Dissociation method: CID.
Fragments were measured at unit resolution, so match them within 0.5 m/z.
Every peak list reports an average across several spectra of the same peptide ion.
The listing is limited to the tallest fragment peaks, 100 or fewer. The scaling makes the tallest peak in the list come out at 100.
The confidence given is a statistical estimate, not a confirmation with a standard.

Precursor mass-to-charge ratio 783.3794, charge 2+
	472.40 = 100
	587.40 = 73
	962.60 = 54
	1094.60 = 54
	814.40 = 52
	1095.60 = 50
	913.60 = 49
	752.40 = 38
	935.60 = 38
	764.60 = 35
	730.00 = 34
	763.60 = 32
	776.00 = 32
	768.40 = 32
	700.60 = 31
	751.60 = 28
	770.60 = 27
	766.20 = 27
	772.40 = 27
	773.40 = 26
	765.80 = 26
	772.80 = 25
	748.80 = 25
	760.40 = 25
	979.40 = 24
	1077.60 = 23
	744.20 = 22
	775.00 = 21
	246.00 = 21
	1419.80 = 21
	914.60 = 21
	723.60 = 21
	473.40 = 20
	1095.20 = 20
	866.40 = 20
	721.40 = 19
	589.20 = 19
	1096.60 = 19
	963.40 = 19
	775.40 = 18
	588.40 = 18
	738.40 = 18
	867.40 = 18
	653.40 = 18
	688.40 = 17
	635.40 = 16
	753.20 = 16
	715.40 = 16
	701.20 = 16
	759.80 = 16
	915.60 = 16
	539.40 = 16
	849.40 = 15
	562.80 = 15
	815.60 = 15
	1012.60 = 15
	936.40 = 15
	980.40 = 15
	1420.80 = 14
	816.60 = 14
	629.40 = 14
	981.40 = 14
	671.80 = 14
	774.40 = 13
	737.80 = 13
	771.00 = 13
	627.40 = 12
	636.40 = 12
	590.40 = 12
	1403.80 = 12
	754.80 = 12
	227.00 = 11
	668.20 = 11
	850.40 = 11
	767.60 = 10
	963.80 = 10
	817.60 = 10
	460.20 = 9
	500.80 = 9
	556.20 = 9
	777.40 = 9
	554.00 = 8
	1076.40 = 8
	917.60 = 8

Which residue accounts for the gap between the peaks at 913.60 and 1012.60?
They sit 99.00 apart, and that matches valine (V) (residue mass 99.07).

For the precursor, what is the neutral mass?
1564.744 Da, obtained as 2 × (m/z − 1.00728).

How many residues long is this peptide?
Residue count: 14.

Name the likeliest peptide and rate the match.
#1 GGYM(ox)EVVNLDPEVK | 99%

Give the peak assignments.
472.40: y4; 587.40: y5; 700.60: y6; 814.40: y7; 913.60: y8; 1012.60: y9; 653.40: b6; 752.40: b7; 866.40: b8; 979.40: b9; 1094.60: b10; 1419.80: b13; 635.40: b6-H2O; 849.40: b8-NH3; 1076.40: b10-H2O; 1077.60: b10-NH3; 473.40: y4 iso1; 588.40: y5 iso1; 815.60: y7 iso1; 850.40: b8-NH3 iso1; 914.60: y8 iso1; 980.40: b9 iso1; 1420.80: b13 iso1

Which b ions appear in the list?
b6, b7, b8, b9, b10 and b13.

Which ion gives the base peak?
At m/z 472.40: y4, corresponding to the last 4 residues (PEVK), charge 1+.

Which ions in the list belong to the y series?
y4, y5, y6, y7, y8 and y9.